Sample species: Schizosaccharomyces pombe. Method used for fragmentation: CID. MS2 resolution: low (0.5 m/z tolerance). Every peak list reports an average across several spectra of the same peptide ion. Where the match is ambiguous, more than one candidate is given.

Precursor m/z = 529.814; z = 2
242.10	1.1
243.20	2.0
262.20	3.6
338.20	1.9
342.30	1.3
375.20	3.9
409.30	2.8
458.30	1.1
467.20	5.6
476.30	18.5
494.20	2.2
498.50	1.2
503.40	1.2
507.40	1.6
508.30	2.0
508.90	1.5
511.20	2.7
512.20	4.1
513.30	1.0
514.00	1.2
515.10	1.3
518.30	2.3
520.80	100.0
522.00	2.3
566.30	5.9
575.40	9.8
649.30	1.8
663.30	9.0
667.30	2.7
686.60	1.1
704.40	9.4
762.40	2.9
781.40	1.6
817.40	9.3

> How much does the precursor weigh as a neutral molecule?
M = (m/z − 1.00728) × 2 = 1057.613 Da.

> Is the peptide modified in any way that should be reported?
Nope.

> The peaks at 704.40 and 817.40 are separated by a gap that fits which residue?
Between the peaks lies a gap of 113.00, matching leucine or isoleucine (L/I), for which the residue mass is 113.08.

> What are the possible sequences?
1. QIIEVTLSR 99%

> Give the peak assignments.
m/z 262.20: y2
m/z 375.20: y3
m/z 476.30: y4
m/z 575.40: y5
m/z 704.40: y6
m/z 817.40: y7
m/z 409.30: y7 2+
m/z 467.20: b4-NH3
m/z 566.30: b5-NH3
m/z 667.30: b6-NH3
m/z 520.80: parent-H2O 2+

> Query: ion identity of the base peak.
The m/z 520.80 peak is parent-H2O 2+, meaning the whole peptide after loss of water.

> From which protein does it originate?
Threonine synthase (thrc, Q42598), residues 503 to 511.

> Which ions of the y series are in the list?
y2, y3, y4, y5, y6 and y7.